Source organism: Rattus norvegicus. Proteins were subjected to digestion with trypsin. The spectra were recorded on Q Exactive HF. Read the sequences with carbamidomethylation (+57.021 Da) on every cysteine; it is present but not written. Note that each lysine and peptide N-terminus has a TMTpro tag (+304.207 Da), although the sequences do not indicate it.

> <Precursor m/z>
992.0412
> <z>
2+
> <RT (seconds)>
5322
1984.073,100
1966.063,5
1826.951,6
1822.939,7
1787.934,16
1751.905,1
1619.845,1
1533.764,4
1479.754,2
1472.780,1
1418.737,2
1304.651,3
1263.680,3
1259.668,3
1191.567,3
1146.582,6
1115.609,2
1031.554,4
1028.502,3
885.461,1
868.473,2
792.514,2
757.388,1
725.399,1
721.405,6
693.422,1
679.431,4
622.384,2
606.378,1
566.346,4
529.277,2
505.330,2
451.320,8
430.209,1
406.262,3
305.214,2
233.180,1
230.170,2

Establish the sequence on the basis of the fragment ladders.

Converting the precursor at m/z 992.0412 (2+) to neutral mass gives 1982.068 Da.

y ladder, read from the C-terminal end, beginning with water plus a proton (19.018):
y1 451.320: +432.302 = K(+304.21)
y2 566.346: +115.026 = D
y3 679.431: +113.085 = L/I
y4 792.514: +113.083 = L/I
y6 1115.609: +323.095 = a gap that could be C(+57.02) + Y
The whole peptide (MH+) lies 867.47 above the last y ion, matching a gap that this step does not resolve

The b series goes from the N-terminus, and its starting value is a proton (1.007):
b1 406.262: +405.255 = T with the terminal +304.21
b2 505.330: +99.068 = V
b3 606.378: +101.048 = T
b4 721.405: +115.027 = D
b5 868.473: +147.068 = F
b6 1028.502: +160.029 = C(+57.02)
b7 1191.567: +163.065 = Y
b8 1304.651: +113.084 = L/I
From the final b ion to the full peptide (MH+, water subtracted): 660.41 = a gap that this step does not resolve

The spectrum matches TVTDFCYLLDK, whose calculated mass is 1982.068 Da. Telling L from I takes more than these masses.

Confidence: confident, 99%
Fragment annotation:
451.320  y(1)
721.405  b(4)
566.346  y(2)
679.431  y(3)
1304.651  b(8)
406.262  b(1)
1191.567  b(7)
1028.502  b(6)
505.330  b(2)
792.514  y(4)
868.473  b(5)
1115.609  y(6)
305.214  tag ion
606.378  b(3)